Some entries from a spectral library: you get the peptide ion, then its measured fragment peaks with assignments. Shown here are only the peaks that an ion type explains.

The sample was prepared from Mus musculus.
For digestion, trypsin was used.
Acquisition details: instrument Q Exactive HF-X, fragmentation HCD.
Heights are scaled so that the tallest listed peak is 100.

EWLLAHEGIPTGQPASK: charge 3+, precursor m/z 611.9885
785.415|100% y8
402.235|69% y4
393.211|67% y8 2+
918.445|57% b8-H2O
688.361|47% y7
587.313|36% y6
936.454|25% b8
411.203|22% b3-H2O
1031.533|22% b9-H2O
129.102|19% y1-H2O
288.133|18% a2
171.113|17% internal GI
767.403|15% y8-H2O
298.119|15% b2-H2O
395.167|13% internal AHEG
209.104|12% internal AH
1049.543|12% b9
234.145|12% y2
437.214|9% internal HEGI
759.914|9% y15 2+
316.129|8% b2
147.113|8% y1
300.157|8% internal EGI
732.381|8% b6-H2O
130.087|8% y1-NH3
955.515|8% y10
199.108|7% internal PT
157.134|7% internal LA-CO
324.131|7% internal HEG
338.145|7% internal AHE
322.187|6% internal LAH
256.130|6% internal PTG
185.128|6% internal LA
524.286|6% b4-H2O
Match confidence: 0.99

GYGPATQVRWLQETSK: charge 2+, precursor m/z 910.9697
800.929|100% y14 2+
902.461|68% p-NH3 2+
335.193|65% y3
234.145|64% y2
772.420|45% y13 2+
1357.688|41% b12
901.962|41% p-H2O 2+
129.102|40% y1-H2O
1487.741|39% b13 isotope
464.235|37% y4
1486.744|37% b13
193.097|34% a2
147.113|33% y1
1229.641|32% b11
1047.550|30% y8
1358.712|28% y11-NH3
592.294|26% y5
1376.740|21% y11 isotope
1587.791|21% b14
1146.617|20% y9
136.076|20% immonium Y
930.478|19% b9
221.091|18% b2
705.373|17% y6
882.463|16% y15 2+
216.134|16% y2-H2O
1375.734|16% y11
1274.685|16% y10
1116.546|15% b10
278.114|14% b3
837.924|14% b15 2+
258.109|13% internal QE
763.906|13% y13-NH3 2+
130.086|13% y1-NH3
226.118|12% internal GPA
575.268|12% y5-NH3
547.250|11% b6
Match confidence: 0.99

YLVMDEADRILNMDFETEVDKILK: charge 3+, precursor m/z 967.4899
277.154|100% b2
249.159|92% a2
1312.648|51% y22 2+
1263.116|39% y21 2+
945.567|28% y8
1197.600|26% y20 2+
1075.571|22% y18 2+
376.223|21% b3
1304.130|20% y22-NH3 2+
1074.590|19% y9
1319.654|18% b11
1140.087|14% y19 2+
616.398|14% y5
1433.714|12% b12
501.375|12% y4
1206.565|12% b10
1189.570|10% b10-NH3
844.501|10% y7
1302.651|10% b11-NH3
Match confidence: 0.99

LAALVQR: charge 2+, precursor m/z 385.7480
86.097|100% immonium L/I
72.081|75% immonium V
157.134|20% a2
175.119|12% y1
185.128|11% b2
586.373|6% y5
84.045|4% immonium Q-NH3
657.413|4% y6
256.167|4% b3
303.178|4% y2
402.243|4% y3
101.072|3% immonium Q
286.150|3% y2-NH3
Match confidence: 0.98